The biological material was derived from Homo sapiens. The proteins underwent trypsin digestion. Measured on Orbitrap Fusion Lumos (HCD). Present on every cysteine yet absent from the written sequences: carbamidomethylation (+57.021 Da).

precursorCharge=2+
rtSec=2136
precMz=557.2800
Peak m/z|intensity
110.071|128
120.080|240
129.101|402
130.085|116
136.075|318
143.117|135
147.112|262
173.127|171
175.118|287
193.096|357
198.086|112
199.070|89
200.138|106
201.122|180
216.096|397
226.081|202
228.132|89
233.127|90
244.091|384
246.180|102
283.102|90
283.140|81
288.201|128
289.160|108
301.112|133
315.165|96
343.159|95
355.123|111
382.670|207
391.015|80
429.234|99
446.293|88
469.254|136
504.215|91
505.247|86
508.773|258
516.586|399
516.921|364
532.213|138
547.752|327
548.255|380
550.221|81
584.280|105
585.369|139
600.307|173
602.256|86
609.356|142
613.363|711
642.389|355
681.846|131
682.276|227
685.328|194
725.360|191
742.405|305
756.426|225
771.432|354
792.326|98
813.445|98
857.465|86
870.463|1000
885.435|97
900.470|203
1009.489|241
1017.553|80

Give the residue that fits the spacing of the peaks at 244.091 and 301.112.
A residue mass of 57.021, that of glycine (G), matches the observed gap of 57.021.

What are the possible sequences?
{"NEGAEPDLIR": 0.99}

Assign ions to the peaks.
y1: 175.118
y2: 288.201
y5: 613.363
y6: 742.405
y7: 813.445
y8: 870.463
b2: 244.091
b3: 301.112
b2-18: 226.081
b3-18: 283.102
b4-17: 355.123
a2: 216.096